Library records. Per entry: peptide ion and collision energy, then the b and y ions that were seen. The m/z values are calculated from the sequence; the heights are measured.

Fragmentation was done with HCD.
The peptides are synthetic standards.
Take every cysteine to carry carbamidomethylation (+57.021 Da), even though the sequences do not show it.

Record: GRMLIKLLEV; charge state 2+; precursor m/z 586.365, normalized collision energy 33
118.086 8 y_1
247.129 10 y_2
360.213 8 y_3
406.762 66 b_7^2
458.254 16 b_4
463.304 39 b_8^2
527.826 24 b_9^2
571.338 89 b_5
699.433 100 b_6
812.518 70 b_7
925.602 34 b_8

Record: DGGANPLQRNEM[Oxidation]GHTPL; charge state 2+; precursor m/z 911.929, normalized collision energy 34
173.056 3 b_2
229.155 100 y_2
230.077 42 b_3
301.114 23 b_4
330.202 16 y_3
415.157 15 b_5
467.261 4 y_4
625.294 5 b_7
747.331 34 b_14^2
753.353 6 b_8
797.855 18 b_15^2
909.454 7 b_9
1023.497 6 b_10
1152.539 22 b_11
1299.575 6 b_12
1356.596 12 b_13

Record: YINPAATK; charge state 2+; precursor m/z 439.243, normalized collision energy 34
147.113 13 y_1
244.147 5 y_5^2
248.160 22 y_2
277.155 25 b_2
319.198 37 y_3
390.235 16 y_4
391.198 3 b_3
487.287 95 y_5
601.330 100 y_6
714.414 19 y_7

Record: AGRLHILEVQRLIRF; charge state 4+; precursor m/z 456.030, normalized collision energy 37
166.086 41 y_1
268.159 38 b_5^2
285.167 18 b_3
324.701 9 b_6^2
381.243 4 b_7^2
398.251 8 b_4
416.761 6 y_6^2
435.271 6 y_3
445.764 4 b_8^2
466.295 19 y_7^2
475.289 5 y_11^3
530.817 38 y_8^2
535.310 100 b_5
548.355 6 y_4
584.025 11 y_14^3
587.359 91 y_9^2
643.901 27 y_10^2

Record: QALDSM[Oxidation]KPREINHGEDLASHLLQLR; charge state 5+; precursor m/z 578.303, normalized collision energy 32
175.119 14 y_1
200.103 9 b_2
288.203 6 y_2
313.187 4 b_3
313.191 4 y_8^3
321.719 4 y_5^2
390.248 23 y_6^2
416.262 33 y_3
433.764 13 y_7^2
469.283 9 y_8^2
496.935 13 y_13^3
525.825 16 y_9^2
529.346 100 y_4
583.338 16 y_10^2
586.790 2 b_10^2
613.288 3 b_16^3
642.430 72 y_5
643.332 2 b_11^2
647.859 10 y_11^2
676.370 35 y_12^2
700.043 12 y_18^3
742.742 3 y_19^3
744.900 4 y_13^2
779.489 8 y_6
859.106 4 y_22^3
866.521 11 y_7
937.558 6 y_8

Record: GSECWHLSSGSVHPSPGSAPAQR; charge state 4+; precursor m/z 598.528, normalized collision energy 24
145.061 26 b_2
175.119 12 y_1
236.137 79 y_4^2
274.103 5 b_3
374.215 12 y_3
392.209 22 y_8^2
471.267 92 y_4
484.251 23 y_10^2
588.258 10 b_17^3
591.299 20 y_18^3
617.269 7 b_18^3
653.326 27 y_19^3
674.342 18 y_14^2
706.669 67 y_20^3
717.858 11 y_15^2
749.684 100 y_21^3
761.374 18 y_16^2
783.411 18 y_8
817.916 13 y_17^2
925.400 14 b_18^2
960.918 15 b_19^2

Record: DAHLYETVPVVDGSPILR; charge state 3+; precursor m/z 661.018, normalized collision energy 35
175.119 100 y_1
187.071 10 b_2
219.111 4 b_4^2
288.203 16 y_2
324.130 44 b_3
415.688 5 b_7^2
437.214 37 b_4
498.340 21 y_4
513.748 5 b_9^2
526.809 31 y_10^2
585.372 10 y_5
600.278 16 b_5
642.393 61 y_6
691.388 4 y_13^2
729.320 21 b_6
757.420 75 y_7
829.462 23 y_15^2
830.368 24 b_7
856.489 78 y_8
929.436 19 b_8
955.557 15 y_9
1052.610 23 y_10

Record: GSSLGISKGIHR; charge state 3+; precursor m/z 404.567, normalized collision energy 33
145.061 15 b_2
175.119 43 y_1
305.693 5 y_5^2
312.178 11 y_2
349.209 31 y_6^2
405.751 20 y_7^2
425.262 13 y_3
434.262 100 y_8^2
482.283 59 y_4
490.804 28 y_9^2
534.320 25 y_10^2
610.378 14 y_5
697.410 68 y_6
867.516 18 y_8

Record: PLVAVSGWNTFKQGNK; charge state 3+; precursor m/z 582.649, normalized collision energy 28
147.113 7 y_1
211.144 61 b_2
261.156 4 y_2
310.213 20 b_3
318.177 6 y_3
381.250 13 b_4
411.727 4 y_7^2
446.236 5 y_4
468.749 5 y_8^2
480.318 6 b_5
561.788 3 y_9^2
567.350 2 b_6
574.331 8 y_5
590.299 11 y_10^2
624.372 3 b_7
633.815 39 y_11^2
683.349 34 y_12^2
718.868 63 y_13^2
721.399 8 y_6
768.402 100 y_14^2
810.451 2 b_8
822.447 7 y_7
824.944 27 y_15^2
936.490 10 y_8
1122.569 2 y_9
1179.591 3 y_10
1266.623 7 y_11
1365.691 1 y_12

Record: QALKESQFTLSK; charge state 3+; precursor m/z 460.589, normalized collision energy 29
147.113 36 y_1
200.103 6 b_2
224.642 6 y_4^2
234.145 92 y_2
298.176 8 y_5^2
313.187 2 b_3
329.182 2 b_6^2
347.229 44 y_3
362.205 3 y_6^2
448.277 96 y_4
517.269 9 b_9^2
534.290 43 y_9^2
573.811 2 b_10^2
590.832 30 y_10^2
595.345 100 y_5
617.327 6 b_11^2
626.351 15 y_11^2
657.357 36 b_6
723.404 12 y_6
785.415 2 b_7
810.436 21 y_7
939.478 23 y_8
1067.573 5 y_9

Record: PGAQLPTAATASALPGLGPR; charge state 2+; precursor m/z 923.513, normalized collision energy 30
155.081 4 b_2
175.119 2 y_1
226.119 9 b_3
329.193 4 y_3
354.177 58 b_4
467.261 54 b_5
564.314 3 b_6
596.352 17 y_6
665.362 2 b_7
690.386 3 y_15^2
709.436 5 y_7
736.399 5 b_8
746.928 2 y_16^2
780.473 5 y_8
807.436 4 b_9
867.505 8 y_9
938.542 9 y_10
979.521 2 b_11
1039.589 14 y_11
1110.627 16 y_12
1181.664 6 y_13
1250.674 3 b_14
1282.711 5 y_14
1379.764 100 y_15
1492.848 8 y_16